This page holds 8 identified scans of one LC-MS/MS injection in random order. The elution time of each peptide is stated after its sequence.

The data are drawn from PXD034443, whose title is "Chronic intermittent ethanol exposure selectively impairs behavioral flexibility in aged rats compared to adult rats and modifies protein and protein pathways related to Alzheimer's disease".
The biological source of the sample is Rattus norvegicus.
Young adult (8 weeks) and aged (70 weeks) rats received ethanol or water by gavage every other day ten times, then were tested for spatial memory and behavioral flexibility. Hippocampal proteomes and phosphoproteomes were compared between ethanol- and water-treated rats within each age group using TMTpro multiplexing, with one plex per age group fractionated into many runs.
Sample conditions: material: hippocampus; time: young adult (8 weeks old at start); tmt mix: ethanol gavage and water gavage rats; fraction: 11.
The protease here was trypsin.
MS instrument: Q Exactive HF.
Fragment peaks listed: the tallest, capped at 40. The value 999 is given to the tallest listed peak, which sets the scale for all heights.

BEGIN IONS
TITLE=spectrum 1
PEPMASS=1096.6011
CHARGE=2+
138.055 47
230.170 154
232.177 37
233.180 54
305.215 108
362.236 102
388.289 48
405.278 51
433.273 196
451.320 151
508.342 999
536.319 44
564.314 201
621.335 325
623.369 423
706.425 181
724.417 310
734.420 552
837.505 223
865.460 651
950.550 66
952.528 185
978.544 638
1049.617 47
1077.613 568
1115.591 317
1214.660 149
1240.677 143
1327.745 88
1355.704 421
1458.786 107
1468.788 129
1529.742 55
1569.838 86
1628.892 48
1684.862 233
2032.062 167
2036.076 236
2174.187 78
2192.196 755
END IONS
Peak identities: whole tag (305.215), b1 (362.236), a2 (405.278), b2 (433.273), y1 (451.320), y2 (508.342), a3 (536.319), b3 (564.314), b4 (621.335), y3 (623.369), a5 (706.425), y4 (724.417), b5 (734.420), y5 (837.505), b6 (865.460), a7 (950.550), y6 (952.528), b7 (978.544), a8 (1049.617), b8 (1077.613), y7 (1115.591), y8 (1214.660), b9 (1240.677), y9 (1327.745), b10 (1355.704), y10 (1458.786), b11 (1468.788), b12 (1569.838), y12 (1628.892), b13 (1684.862), prec (2192.196)
Hits:
  (tmtpro)-GAMGIMLVYDITN(deam)GK(tmtpro) | 99%
Elution time: 97.4 minutes

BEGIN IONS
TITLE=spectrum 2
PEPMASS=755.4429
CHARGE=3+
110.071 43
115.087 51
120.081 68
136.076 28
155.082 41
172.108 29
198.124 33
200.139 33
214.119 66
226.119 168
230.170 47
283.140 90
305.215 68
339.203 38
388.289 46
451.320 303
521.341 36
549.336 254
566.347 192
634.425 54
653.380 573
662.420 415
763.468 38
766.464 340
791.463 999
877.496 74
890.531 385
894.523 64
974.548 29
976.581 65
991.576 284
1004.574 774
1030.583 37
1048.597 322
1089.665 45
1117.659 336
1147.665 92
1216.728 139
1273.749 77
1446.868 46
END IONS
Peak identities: immonium F (120.081), internal GP (155.082), internal PQ-CO (198.124), internal VN (214.119), internal PQ (226.119), internal GPQ (283.140), whole tag (305.215), internal PQL (339.203), y1 (451.320), a2 (521.341), b2 (549.336), y2 (566.347), a3 (634.425), y3 (653.380), b3 (662.420), a4 (763.468), y4 (766.464), b4 (791.463), y5-NH3 (877.496), b5 (890.531), y5 (894.523), y6-NH3 (974.548), a6 (976.581), y6 (991.576), b6 (1004.574), y7-H2O (1030.583), y7 (1048.597), a7 (1089.665), b7 (1117.659), y8 (1147.665), b8 (1216.728), b9 (1273.749)
Hits:
  (tmtpro)-PFIEVNIVGPQLSDK(tmtpro) | 99%
Elution time: 93.2 minutes

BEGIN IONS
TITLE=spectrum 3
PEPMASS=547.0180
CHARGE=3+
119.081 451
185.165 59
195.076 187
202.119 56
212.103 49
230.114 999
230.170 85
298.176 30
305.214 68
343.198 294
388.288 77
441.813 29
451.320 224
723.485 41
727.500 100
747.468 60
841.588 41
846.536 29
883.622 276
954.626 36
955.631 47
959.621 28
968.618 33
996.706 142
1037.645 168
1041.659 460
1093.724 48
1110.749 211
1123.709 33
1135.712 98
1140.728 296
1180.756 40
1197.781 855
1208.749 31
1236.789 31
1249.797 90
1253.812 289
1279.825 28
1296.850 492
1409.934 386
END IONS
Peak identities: a2 (202.119), b2-H2O (212.103), b2 (230.114), whole tag (305.214), b3 (343.198), y1 (451.320), internal SNLK(tmtpro) (747.468), y2 (883.622), y3 (996.706), y4-NH3 (1093.724), y4 (1110.749), y5-NH3 (1180.756), y5 (1197.781), y6-NH3 (1279.825), y6 (1296.850), y7 (1409.934)
Hits:
  TQLVSNLK(tmtpro)K(tmtpro) | 99%
Elution time: 45.1 minutes

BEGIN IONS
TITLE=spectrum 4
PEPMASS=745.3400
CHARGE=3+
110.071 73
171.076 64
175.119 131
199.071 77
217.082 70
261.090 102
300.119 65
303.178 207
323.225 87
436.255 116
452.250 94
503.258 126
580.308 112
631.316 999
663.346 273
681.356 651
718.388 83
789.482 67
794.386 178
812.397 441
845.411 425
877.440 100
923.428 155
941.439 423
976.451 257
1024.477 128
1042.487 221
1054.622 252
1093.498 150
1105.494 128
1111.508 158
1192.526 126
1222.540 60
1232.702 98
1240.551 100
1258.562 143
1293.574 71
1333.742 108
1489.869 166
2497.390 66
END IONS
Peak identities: y1 (175.119), internal SE-H2O (199.071), internal SE (217.082), internal ME (261.090), y2 (303.178), b1 (452.250), y4 (503.258), b3 (580.308), y6 (631.316), b4-H2O (663.346), b4 (681.356), b5-H2O (794.386), b5 (812.397), y8 (845.411), b6-CH4SO (877.440), b6-H2O (923.428), b6 (941.439), y9 (976.451), b7-H2O (1024.477), b7 (1042.487), y10 (1105.494), b8-H2O (1111.508), y11 (1192.526), b9-H2O (1240.551), b9 (1258.562), y12 (1293.574)
Hits:
  (tmtpro)-M(ox)AGTMETSEMVN(deam)GAAEQR | 98%
Elution time: 51.7 minutes

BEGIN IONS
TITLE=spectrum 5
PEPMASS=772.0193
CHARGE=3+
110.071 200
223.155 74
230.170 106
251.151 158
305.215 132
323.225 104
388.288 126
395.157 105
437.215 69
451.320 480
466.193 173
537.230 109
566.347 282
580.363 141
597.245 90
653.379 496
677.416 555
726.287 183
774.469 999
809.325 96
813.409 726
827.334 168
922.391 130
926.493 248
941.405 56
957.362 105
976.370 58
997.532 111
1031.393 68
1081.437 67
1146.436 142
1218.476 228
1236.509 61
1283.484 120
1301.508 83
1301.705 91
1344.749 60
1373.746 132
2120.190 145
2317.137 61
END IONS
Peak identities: immonium H (110.071), a2 (223.155), b2 (251.151), whole tag (305.215), b4 (437.215), y1 (451.320), y2 (566.347), b5 (597.245), y3 (653.379), b6 (726.287), b7-H2O (809.325), y4 (813.409), b7 (827.334), y5 (926.493), y6 (997.532), b9 (1031.393), b10-CH4SO (1081.437)
Hits:
  HLDAC(cam)ETM(ox)GNATAIC(cam)SDK(tmtpro) | 99%
Elution time: 47.7 minutes

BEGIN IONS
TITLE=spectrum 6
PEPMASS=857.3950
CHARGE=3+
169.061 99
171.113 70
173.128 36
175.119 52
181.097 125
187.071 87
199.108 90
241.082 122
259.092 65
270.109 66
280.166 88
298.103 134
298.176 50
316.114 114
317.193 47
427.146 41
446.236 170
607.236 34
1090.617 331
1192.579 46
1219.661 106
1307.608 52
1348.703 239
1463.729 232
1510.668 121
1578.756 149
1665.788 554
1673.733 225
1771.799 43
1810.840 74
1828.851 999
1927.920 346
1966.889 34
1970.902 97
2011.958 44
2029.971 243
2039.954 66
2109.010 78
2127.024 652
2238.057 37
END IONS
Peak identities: b2-H2O (169.061), internal PT-CO (171.113), y1 (175.119), internal PT-H2O (181.097), b2 (187.071), internal PT (199.108), internal EE-H2O (241.082), internal EE (259.092), internal PTV-H2O (280.166), b3-H2O (298.103), internal PTV (298.176), b3 (316.114), y3 (317.193), b4-H2O (427.146), y4 (446.236), y7 (1090.617), y8 (1219.661), y9 (1348.703), y10 (1463.729), y11 (1578.756), y12 (1665.788), y13-H2O (1810.840), y13 (1828.851), y14 (1927.920), y15-NH3 (2011.958), y16-NH3 (2109.010)
Hits:
  EGEEPTVYSDDEEPK(tmtpro)DEAAR | 99%
Elution time: 39.3 minutes

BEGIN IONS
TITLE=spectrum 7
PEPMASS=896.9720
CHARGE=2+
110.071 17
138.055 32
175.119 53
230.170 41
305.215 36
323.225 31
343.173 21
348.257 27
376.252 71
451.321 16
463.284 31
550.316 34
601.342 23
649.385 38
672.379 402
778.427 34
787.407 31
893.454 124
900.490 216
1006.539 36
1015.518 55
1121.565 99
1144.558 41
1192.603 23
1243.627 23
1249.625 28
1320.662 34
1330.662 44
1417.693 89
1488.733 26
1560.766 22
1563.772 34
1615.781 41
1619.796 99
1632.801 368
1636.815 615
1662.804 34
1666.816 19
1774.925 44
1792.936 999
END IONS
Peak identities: y1 (175.119), whole tag (305.215), y3-NH3 (343.173), a1 (348.257), b1 (376.252), b2 (463.284), b3 (550.316), y6 (601.342), b4 (649.385), y7 (672.379), b5 (778.427), y8 (787.407), b6 (893.454), y9 (900.490), b7 (1006.539), y10 (1015.518), b8 (1121.565), y11 (1144.558), b9 (1192.603), y12 (1243.627), b10 (1249.625), b11 (1320.662), y13 (1330.662), y14 (1417.693), prec (1792.936)
Hits:
  (tmtpro)-ASSVEDIDAGAIGQR | 99%
Elution time: 58.2 minutes

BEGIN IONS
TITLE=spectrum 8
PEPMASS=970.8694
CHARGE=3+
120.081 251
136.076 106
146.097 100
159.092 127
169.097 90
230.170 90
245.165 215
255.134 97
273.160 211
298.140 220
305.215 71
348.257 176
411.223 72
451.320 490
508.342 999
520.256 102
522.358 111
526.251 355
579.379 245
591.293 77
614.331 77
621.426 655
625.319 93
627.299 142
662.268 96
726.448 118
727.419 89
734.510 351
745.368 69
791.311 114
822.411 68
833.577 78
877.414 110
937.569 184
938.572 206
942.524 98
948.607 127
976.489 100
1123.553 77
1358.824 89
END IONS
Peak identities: immonium F (120.081), immonium Y (136.076), immonium W (159.092), internal PA (169.097), internal PAE (298.140), whole tag (305.215), internal PAEI (411.223), y1 (451.320), y2 (508.342), b4 (520.256), internal PAEID (526.251), b5 (591.293), y3 (621.426), internal PAEIDV (625.319), y4 (734.510), b7-H2O (745.368), y5 (833.577), b9 (877.414), y6 (948.607), b10 (976.489), b11 (1123.553), y10 (1358.824)
Hits:
  YVWAATAGGVFQSITPAEIDVIIGK(tmtpro) | 99%
Elution time: 104.9 minutes